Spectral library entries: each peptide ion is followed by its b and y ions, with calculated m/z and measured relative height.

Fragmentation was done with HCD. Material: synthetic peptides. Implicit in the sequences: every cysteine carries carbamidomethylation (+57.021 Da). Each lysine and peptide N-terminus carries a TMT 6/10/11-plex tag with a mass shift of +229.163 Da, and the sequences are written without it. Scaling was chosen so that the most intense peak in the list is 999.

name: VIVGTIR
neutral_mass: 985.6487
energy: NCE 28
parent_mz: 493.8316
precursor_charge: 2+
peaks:
175.119|999 y1
288.203|60 y2
329.239|509 b1
442.323|270 b2
446.272|120 y4
541.391|200 b3
545.341|250 y5
598.413|160 b4
658.425|549 y6
699.460|719 b5
812.544|400 b6
$$$$

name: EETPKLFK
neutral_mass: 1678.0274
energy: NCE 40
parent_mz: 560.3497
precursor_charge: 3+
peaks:
359.213|739 b1
376.276|909 y1
488.255|989 b2
497.347|70 y4(2+)
522.310|400 b5(2+)
523.344|889 y2
545.873|999 y5(2+)
578.853|310 b6(2+)
589.303|839 b3
596.397|320 y6(2+)
636.428|649 y3
652.387|280 b7(2+)
660.918|370 y7(2+)
1090.739|250 y5
$$$$

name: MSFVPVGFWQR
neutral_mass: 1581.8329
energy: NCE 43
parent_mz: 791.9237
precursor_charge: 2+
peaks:
175.119|649 y1
303.178|110 y2
361.211|539 b1
448.243|769 b2
489.257|100 y3
595.311|999 b3
636.325|50 y4
693.347|120 y5
694.380|869 b4
791.432|50 b5
792.415|170 y6
889.468|360 y7
947.522|120 b7
988.536|70 y8
1094.591|40 b8
1135.605|60 y9
1222.637|110 y10
1408.729|30 b10
$$$$

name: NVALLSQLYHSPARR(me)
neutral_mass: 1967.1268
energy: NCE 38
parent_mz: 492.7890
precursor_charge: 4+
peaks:
189.135|320 y1
300.682|50 y5(2+)
300.831|30 y7(3+)
344.213|210 b1
369.212|100 y6(2+)
443.282|579 b2
450.744|270 y7(2+)
507.286|260 y8(2+)
513.326|80 y4
514.319|999 b3
571.315|210 y9(2+)
600.358|50 y5
614.831|789 y10(2+)
627.403|699 b4
671.373|310 y11(2+)
727.915|110 y12(2+)
728.411|90 b11(2+)
737.417|30 y6
740.487|80 b5
827.519|40 b6
$$$$

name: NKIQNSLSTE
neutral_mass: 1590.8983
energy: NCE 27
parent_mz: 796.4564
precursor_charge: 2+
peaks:
148.060|20 y1
249.108|60 y2
336.140|40 y3
344.213|30 b1
449.224|10 y4
528.832|190 b5(2+)
536.256|10 y5
572.348|480 b6(2+)
628.890|999 b7(2+)
650.299|10 y6
672.406|969 b8(2+)
701.471|60 b2
722.930|559 b9(2+)
814.555|100 b3
942.614|70 b4
1056.657|50 b5
1143.689|40 b6
1256.773|50 b7
1343.805|30 b8
$$$$

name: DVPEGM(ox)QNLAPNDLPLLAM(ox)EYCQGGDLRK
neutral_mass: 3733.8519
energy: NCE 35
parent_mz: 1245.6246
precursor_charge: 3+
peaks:
323.234|509 y3(2+)
345.197|849 b1
376.276|280 y1
380.748|20 y4(2+)
437.769|50 y6(2+)
444.266|999 b2
532.377|60 y2
541.318|80 b3
581.814|60 y8(2+)
645.461|829 y3
663.345|160 y9(2+)
670.361|430 b4
727.382|340 b5
727.867|70 y10(2+)
760.488|20 y4
801.384|50 y11(2+)
836.903|60 y12(2+)
874.418|200 b6
893.445|70 y13(2+)
998.513|260 y15(2+)
1002.476|70 b7
1002.589|70 y7
1055.055|130 y16(2+)
1112.569|30 y17(2+)
1116.519|260 b8
1162.620|200 y8
1218.117|210 y19(2+)
1229.603|300 b9
1253.635|60 y20(2+)
1300.641|709 b10
1325.683|230 y9
1454.726|160 y10
1511.736|30 b12
1601.761|60 y11
1626.763|100 b13
1672.798|90 y12
1739.847|80 b14
1785.882|40 y13
1996.019|90 y15
$$$$

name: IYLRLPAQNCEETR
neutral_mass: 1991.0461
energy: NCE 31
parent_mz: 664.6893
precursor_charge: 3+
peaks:
175.119|200 y1
276.167|799 y2
343.254|100 b1
388.255|200 b4(2+)
405.209|100 y3
552.741|100 y9(2+)
794.429|300 b11(2+)
825.407|200 y13(2+)
858.951|999 b12(2+)
909.474|200 b13(2+)
1104.474|200 y9
$$$$

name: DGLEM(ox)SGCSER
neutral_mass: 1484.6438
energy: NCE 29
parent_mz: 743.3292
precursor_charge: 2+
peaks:
175.119|599 y1
304.162|70 y2
345.197|999 b1
391.194|60 y3
402.219|80 b2
515.303|180 b3
608.246|90 y5
644.345|589 b4
695.278|190 y6
791.381|190 b5
842.313|270 y7
878.413|80 b6
935.434|60 b7
971.356|190 y8
1095.465|230 b8
1141.461|569 y10
1311.539|390 b10
$$$$

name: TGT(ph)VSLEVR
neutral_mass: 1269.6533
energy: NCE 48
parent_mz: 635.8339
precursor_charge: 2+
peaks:
175.119|939 y1
274.187|999 y2
331.218|190 b1
388.239|170 b2
403.230|60 y3
516.314|60 y4
603.346|100 y5
702.414|70 y6
$$$$

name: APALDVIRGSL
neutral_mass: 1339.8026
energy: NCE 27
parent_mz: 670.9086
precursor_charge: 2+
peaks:
219.134|20 y2
276.155|20 y3
301.207|999 b1
398.260|10 b2
432.257|20 y4
469.297|30 b3
520.809|90 y10(2+)
533.335|450 b8(2+)
545.341|20 y5
561.845|40 b9(2+)
582.381|40 b4
605.361|80 b10(2+)
644.409|460 y6
697.408|430 b5
759.436|20 y7
796.477|40 b6
909.561|20 b7
1040.610|340 y10
$$$$